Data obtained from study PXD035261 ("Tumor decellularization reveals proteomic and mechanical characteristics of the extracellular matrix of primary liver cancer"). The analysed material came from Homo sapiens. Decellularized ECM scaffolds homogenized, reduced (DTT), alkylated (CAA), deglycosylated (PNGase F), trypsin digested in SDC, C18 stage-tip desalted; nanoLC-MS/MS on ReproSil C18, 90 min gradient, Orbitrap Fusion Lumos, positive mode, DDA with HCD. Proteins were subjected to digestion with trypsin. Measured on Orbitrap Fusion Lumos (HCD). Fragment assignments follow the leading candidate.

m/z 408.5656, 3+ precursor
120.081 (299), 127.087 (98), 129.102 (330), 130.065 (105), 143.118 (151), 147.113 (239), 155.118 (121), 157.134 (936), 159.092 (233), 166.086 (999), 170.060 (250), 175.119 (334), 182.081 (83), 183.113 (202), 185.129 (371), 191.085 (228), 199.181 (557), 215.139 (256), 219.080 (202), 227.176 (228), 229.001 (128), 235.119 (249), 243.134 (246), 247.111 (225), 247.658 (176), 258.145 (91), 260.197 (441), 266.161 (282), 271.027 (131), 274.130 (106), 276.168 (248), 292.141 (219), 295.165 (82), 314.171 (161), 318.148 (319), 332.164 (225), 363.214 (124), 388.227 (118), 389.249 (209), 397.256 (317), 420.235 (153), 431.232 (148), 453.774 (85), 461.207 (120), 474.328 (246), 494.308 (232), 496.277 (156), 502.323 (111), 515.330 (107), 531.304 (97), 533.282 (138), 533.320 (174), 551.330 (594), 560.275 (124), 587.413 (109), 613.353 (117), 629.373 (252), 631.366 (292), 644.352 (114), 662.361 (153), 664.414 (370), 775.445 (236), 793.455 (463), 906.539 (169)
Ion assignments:
260.197 y2
397.256 y3
494.308 y4
247.658 y4^2
551.330 y5
276.168 y5^2
664.414 y6
793.455 y7
906.539 y8
453.774 y8^2
247.111 b2
318.148 b3
431.232 b4
560.275 b5
775.445 y7-18
388.227 y7-18^2
183.113 b2-64
496.277 b5-64
292.141 int(GPH)
314.171 int(ALE)
332.164 int(M(ox)AL)
363.214 int(PHK)
420.235 int(GPHK)
461.207 int(M(ox)ALE)
Rank 1: VM(ox)ALELGPHKI
Conf.: 99%
Alternatives: none
Mods: oxidation on M2; Calculated monoisotopic mass: 1222.6744 Da; Error: +0.5 ppm; Explained intensity: 37%; Backbone bonds with an ion: 8 of 10; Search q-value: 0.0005; Species: Homo sapiens; Precursor neutral mass: 1222.675 Da; Termini: one end was not made by the enzyme